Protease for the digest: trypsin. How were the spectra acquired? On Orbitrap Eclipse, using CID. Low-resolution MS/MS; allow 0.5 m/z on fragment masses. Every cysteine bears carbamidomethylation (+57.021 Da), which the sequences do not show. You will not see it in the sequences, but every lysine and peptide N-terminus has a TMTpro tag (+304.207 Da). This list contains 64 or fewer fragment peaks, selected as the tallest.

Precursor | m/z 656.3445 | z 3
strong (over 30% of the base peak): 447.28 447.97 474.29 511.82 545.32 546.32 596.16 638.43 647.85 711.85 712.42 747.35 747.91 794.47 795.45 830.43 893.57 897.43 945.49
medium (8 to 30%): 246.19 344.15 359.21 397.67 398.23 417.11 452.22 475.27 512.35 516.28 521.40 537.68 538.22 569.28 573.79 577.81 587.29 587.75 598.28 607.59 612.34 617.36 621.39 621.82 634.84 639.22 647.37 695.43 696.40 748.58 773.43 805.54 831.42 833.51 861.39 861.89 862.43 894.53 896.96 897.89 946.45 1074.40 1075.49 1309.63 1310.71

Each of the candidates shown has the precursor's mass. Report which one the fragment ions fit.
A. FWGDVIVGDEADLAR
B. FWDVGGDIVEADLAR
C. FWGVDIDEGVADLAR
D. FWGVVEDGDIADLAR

D
Counting the matched b and y ions gives 8 for A, 8 for B, 11 for C and 16 for D.

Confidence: 0.99
Annotated peaks:
246.19 y2+ +AR
359.21 y3+ +L
474.29 y4+ +D
545.32 y5+ +A
773.43 y7+ +DI
830.43 y8+ +G
945.49 y9+ +D
1074.40 y10+ +E
537.68 y10++
587.29 y11++ +V
452.22 b1+ +F
638.43 b2+ +W
695.43 b3+ +G
794.47 b4+ +V
893.57 b5+ +V
511.82 b6++ +E
569.28 b7++ +D
1309.63 b9+ +GD
711.85 b10++ +I
747.35 b11++ +A
861.39 b13++ +DL
897.43 b14++ +A
475.27 y4+ 13C
546.32 y5+ 13C
696.40 b3+ 13C
795.45 b4+ 13C
831.42 y8+ 13C
894.53 b5+ 13C
946.45 y9+ 13C
1310.71 b9+ 13C